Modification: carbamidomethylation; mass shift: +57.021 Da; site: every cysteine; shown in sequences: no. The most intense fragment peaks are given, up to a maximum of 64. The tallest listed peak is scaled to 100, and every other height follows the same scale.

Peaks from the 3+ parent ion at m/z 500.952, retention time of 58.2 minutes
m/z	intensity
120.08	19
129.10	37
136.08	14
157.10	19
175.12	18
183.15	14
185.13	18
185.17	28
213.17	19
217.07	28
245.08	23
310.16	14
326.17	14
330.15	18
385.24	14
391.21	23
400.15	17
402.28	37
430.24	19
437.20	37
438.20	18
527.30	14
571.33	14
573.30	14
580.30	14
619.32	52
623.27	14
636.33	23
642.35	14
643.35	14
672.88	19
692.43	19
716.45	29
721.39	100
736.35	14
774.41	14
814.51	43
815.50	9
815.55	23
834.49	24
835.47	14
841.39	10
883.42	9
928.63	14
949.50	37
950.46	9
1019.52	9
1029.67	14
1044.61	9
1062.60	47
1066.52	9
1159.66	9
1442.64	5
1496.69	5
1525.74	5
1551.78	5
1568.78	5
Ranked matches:
* VIEPLDIGFDKVR | firm
Modifications: none | Calculated mass: 1499.8348 Da | Matched intensity: 30% | Bond coverage: 7 of 12 | Measured neutral mass: 1499.834 Da
Peak assignments:
immonium F	120.08
y1+	175.12
a2+	185.17
y3+	402.28
y11-NH3++	636.33
y6+	721.39
y7+	834.49
y8+	949.50
y9+	1062.60
y10+	1159.66

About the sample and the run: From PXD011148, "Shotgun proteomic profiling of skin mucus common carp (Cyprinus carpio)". The specimen is from Cyprinus carpio. Sample conditions: material: skin mucus; treatment: non-exposed control; group: non-exposed control. Digestion was done with trypsin. Run on TripleTOF 5600.